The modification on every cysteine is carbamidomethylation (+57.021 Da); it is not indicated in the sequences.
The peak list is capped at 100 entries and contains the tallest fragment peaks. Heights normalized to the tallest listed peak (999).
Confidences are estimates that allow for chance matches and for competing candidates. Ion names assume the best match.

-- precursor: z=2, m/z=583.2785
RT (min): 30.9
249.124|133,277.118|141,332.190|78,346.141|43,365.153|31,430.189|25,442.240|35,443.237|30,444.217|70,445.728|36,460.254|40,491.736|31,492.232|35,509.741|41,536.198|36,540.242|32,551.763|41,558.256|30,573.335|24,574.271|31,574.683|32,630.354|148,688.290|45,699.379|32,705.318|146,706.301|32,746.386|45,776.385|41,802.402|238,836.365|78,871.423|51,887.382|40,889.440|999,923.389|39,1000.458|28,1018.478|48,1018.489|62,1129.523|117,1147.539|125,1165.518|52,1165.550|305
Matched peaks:
ion	m/z
y3 +ANK	332.19
y4 +Q	460.25
y5 +I	573.34
y6 +G	630.35
y8 +GD	802.40
y9 +S	889.44
y10 +E	1018.48
y10 2+	509.74
b2 +FE	277.12
b5 +SGD	536.20
b7 +GI	706.30
y4-H2O	442.24
y9-H2O	871.42
y10-H2O	1000.46
b3-H2O	346.14
b7-H2O	688.29
b9-H2O	887.38
a2	249.12
p-H2O 2+	574.27
p	1165.55
Proposed peptides: {"FESGDGIQANK": 0.99}
Modified residues: none; Chemical formula: C49H76N14O19; Calculated monoisotopic mass: 1164.5411 Da; Error: +1.1 ppm; Matched intensity: 69%; Bond coverage: 7 of 10; Precursor neutral mass: 1164.542 Da; Stretches of unproven order: G4-D5, A9-K11

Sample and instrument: Protein cleavage by trypsin. The mass spectrometer was timsTOF HT.